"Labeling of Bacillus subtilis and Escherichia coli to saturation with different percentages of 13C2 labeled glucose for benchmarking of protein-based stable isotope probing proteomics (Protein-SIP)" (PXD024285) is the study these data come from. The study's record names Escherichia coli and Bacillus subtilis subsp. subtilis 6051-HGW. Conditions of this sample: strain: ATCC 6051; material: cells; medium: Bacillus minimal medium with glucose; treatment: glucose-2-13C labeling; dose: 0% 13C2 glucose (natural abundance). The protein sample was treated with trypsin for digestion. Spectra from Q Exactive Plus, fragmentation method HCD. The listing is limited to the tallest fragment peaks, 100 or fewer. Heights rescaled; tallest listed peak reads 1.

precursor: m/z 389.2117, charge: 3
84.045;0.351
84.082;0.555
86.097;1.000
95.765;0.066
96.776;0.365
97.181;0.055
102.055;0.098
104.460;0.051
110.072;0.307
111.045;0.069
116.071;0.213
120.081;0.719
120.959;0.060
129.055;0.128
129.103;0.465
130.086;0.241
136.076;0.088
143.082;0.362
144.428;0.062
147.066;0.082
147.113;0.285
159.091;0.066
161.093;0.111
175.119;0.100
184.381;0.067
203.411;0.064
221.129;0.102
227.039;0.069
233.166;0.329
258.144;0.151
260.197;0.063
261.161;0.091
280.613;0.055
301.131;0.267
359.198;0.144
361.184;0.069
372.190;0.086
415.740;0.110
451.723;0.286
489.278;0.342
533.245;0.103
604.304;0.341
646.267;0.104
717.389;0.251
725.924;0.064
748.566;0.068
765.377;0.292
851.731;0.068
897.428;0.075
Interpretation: STFLIDKEGR - 0.99
Modified residues: none; Elemental formula: C51H84N14O17; Theoretical neutral mass: 1164.6139 Da; Precursor error: -0.5 ppm; Bonds covered: 6 of 9; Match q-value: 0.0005
Interpreted peaks:
mz,ion
86.097,imm L/I
120.081,imm F
84.082,imm K-NH3
84.045,imm E-H2O
489.278,y4
604.304,y5
717.389,y6
359.198,y6++
161.093,a2
415.740,y7++
175.119,y1
102.055,imm E
361.184,y3